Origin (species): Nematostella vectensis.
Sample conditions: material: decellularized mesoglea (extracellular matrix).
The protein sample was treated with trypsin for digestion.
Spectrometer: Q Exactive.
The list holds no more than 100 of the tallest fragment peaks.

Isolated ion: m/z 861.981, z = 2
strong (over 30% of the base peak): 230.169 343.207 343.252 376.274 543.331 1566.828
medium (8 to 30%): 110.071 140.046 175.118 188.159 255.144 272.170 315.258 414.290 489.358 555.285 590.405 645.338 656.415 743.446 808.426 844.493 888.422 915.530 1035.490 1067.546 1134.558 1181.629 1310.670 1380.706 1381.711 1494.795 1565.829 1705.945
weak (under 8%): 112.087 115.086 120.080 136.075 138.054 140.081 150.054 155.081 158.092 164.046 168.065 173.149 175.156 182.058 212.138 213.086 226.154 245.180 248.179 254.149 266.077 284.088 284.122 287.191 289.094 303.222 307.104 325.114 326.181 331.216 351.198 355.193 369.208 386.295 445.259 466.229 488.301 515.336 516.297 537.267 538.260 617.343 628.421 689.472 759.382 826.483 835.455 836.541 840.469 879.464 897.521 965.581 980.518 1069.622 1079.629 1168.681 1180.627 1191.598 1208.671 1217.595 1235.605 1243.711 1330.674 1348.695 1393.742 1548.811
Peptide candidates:
* (+229.16)-IAELSTAPGVPDAPR [high, 99%]
Chemical formula: C73[13C]4H128N19[15N]O24
Explained intensity: 51%
Protein match: Fibronectin type-III domain-containing protein (NEMVEDRAFT_v1g243939, A7SAC4)
Species: Nematostella vectensis
Precursor neutral mass: 1721.947 Da
Stretches of unproven order: P8-V10, P11-D12
Labelled peaks: [(230.169, "whole tag"), (343.207, "y3"), (543.331, "b3"), (343.252, "b1"), (175.118, "y1"), (315.258, "a1"), (255.144, "y2-NH3"), (414.290, "b2"), (915.530, "b7"), (656.415, "b4"), (808.426, "y8"), (272.170, "y2"), (555.285, "y5"), (743.446, "b5"), (844.493, "b6"), (1067.546, "y11"), (1380.706, "y14"), (538.260, "y5-NH3"), (826.483, "b6-H2O"), (897.521, "b7-H2O"), (515.336, "a3"), (1180.627, "y12"), (326.181, "y3-NH3"), (879.464, "y9"), (284.122, "int. PDA"), (980.518, "y10"), (158.092, "y1-NH3"), (112.087, "imm. R-NH3"), (254.149, "int. PGV"), (1168.681, "b10"), (628.421, "a4"), (386.295, "a2"), (537.267, "int. PGVPDA"), (466.229, "int. PGVPD"), (351.198, "int. PGVP")]